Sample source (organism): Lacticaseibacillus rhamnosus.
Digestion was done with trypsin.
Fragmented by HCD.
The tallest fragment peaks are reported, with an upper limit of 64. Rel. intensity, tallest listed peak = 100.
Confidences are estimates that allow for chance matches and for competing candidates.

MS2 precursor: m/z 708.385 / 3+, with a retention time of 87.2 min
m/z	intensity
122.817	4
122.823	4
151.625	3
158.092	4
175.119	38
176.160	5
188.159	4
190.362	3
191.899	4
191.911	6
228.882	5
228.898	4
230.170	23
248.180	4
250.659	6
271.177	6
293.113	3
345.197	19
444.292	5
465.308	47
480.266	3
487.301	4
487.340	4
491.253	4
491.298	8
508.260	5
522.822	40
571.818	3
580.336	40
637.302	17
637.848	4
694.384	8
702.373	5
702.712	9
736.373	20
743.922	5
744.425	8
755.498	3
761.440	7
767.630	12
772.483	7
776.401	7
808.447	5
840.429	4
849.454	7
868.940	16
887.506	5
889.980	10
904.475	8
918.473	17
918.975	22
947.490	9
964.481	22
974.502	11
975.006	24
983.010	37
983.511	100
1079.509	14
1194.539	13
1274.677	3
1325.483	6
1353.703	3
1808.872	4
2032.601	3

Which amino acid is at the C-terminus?
R = arginine.

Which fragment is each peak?
y1 (175.119) | y4 (444.292) | y6^2+ (465.308) | y7^2+ (522.822) | y8^2+ (580.336) | y9^2+ (637.848) | y10^2+ (694.384) | y11^2+ (743.922) | y12^2+ (808.447) | y13^2+ (889.980) | b1 (345.197) | b2 (508.260) | b3 (637.302) | b4 (736.373) | b5 (849.454) | b6 (964.481) | b7 (1079.509) | b8 (1194.539) | b9^2+ (776.401) | b10^2+ (840.429) | b11^2+ (868.940) | b12^2+ (918.473) | y1-NH3 (158.092) | y2-NH3 (271.177) | y8-NH3^2+ (571.818) | a2 (480.266) | parent-H2O^3+ (702.373) | parent-NH3^3+ (702.712) | int(YE) (293.113) | tag ion (230.170) | y11^2+ isotope (744.425) | b12^2+ isotope (918.975)

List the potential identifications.
[TMT6plex]-DYEVIDDDK[TMT6plex]QGVIR (confidence 99%)

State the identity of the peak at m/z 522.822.
m/z 522.822 corresponds to y7^2+, i.e. the last 7 residues (DKQGVIR), charge 2+.

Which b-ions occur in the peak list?
b1, b2, b3, b4, b5, b6, b7, b8, b9, b10, b11 and b12.